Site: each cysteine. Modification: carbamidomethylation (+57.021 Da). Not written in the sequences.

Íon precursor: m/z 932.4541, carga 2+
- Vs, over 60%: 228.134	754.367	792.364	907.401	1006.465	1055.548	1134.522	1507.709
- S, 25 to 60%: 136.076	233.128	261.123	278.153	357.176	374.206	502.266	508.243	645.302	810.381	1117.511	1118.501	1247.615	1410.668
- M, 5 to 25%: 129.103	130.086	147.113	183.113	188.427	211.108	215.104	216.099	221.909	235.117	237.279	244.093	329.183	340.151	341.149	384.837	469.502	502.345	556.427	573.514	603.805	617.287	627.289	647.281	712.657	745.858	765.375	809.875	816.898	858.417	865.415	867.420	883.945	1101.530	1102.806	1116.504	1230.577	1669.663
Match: LNEPYLQVDFHTEMK 99%
PTMs: none | Molecular formula: C84H126N20O26S | Calculated mass: 1862.8873 Da | Explained intensity: 74% | Source protein: Galectin-10 (CLC, Q05315) | Residues: 31-45 | Organism: Homo sapiens | Neutral mass: 1862.894 Da | Residues the ladder does not order: L1-N2, T12-E13
Interpreted peaks: y12++ at 754.367, b2 at 228.134, y12 at 1507.709, y9 at 1134.522, y7 at 907.401, y8 at 1006.465, y6 at 792.364, y2-NH3 at 261.123, y10 at 1247.615, b3 at 357.176, y5 at 645.302, immonium Y at 136.076, int(PYL) at 374.206, y4 at 508.243, y2 at 278.153, y11 at 1410.668, y13-NH3++ at 810.381, int(PYLQ) at 502.266, y1 at 147.113, y9-H2O at 1116.504, y13-H2O++ at 809.875, y10-NH3 at 1230.577, int(NE) at 244.093, b2-NH3 at 211.108, b3-NH3 at 340.151, b5 at 617.287, y1-H2O at 129.103, y5-H2O at 627.289, y12-NH3++ at 745.858, y1-NH3 at 130.086, a3 at 329.183, int(VD) at 215.104, int(NE-CO) at 216.099

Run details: Species: Homo sapiens. Experimental condition: material: peripheral blood mononuclear cell nuclear extract; treatment: none (nuclear proteome); extract: nuclear extract, FASP digest; method: label-free, SAX fractionation; fraction: SAX pH 5. Tandem mass spectra were obtained by HCD.